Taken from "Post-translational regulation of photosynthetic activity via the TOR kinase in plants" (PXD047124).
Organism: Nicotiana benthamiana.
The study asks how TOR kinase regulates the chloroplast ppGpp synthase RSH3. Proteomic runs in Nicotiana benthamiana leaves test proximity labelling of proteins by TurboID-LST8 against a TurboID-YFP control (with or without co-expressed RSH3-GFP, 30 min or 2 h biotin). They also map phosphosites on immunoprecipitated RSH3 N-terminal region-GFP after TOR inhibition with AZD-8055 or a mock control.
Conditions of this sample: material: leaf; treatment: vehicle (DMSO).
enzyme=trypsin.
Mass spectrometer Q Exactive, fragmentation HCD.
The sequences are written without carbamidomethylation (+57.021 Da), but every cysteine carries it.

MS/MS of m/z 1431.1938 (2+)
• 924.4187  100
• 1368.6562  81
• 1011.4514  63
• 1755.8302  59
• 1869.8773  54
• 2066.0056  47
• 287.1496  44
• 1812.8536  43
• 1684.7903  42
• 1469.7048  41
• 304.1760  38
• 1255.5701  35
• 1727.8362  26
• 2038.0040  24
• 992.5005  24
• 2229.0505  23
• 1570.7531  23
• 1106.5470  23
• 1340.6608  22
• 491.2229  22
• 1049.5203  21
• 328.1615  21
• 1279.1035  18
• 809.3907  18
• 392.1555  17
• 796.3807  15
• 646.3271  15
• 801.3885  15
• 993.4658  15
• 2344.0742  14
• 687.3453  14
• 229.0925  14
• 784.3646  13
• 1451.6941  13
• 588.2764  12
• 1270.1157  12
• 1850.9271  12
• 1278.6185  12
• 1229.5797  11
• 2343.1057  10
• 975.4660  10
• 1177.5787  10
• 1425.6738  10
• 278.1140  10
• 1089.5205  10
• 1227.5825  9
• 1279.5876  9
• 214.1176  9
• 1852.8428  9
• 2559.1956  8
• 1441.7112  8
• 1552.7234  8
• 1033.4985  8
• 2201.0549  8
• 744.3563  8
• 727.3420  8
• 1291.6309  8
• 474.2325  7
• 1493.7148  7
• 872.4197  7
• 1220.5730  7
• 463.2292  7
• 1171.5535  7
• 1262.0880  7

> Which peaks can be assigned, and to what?
796.38: y7
992.50: y9 +PV
1049.52: y10 +G
1106.55: y11 +G
1177.58: y12 +A
1291.63: y13 +N
1493.71: y15 +TT
1850.93: y18 +PFL
304.18: b2 +FR
646.33: b6
809.39: b7 +Y
924.42: b8 +D
1011.45: b9 +S
1255.57: b11 +PF
1368.66: b12 +L
1469.70: b13 +T
1570.75: b14 +T
1684.79: b15 +N
1755.83: b16 +A
1812.85: b17 +G
1869.88: b18 +G
2066.01: b20 +PV
1033.50: b20++
2229.05: b21 +Y
2343.11: b22 +N
1278.62: b24++ +NV
975.47: y9-NH3
1089.52: y11-NH3
287.15: b2-NH3
1451.69: b13-H2O
1552.72: b14-H2O
1852.84: b18-NH3
1220.57: b23-NH3++
1227.58: a11
1340.66: a12
1441.71: a13
1727.84: a16
2038.00: a20
2201.05: a21
214.12: internal NV
229.09: internal NN
278.11: internal YN
328.16: internal NNV
392.16: internal YNN
474.23: internal PVYN
491.22: internal VYNN
588.28: internal PVYNN
687.35: internal PVYNNV

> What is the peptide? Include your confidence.
FRPSSAYDSPFLTTNAGGPVYNNVSSL, almost certain, 99%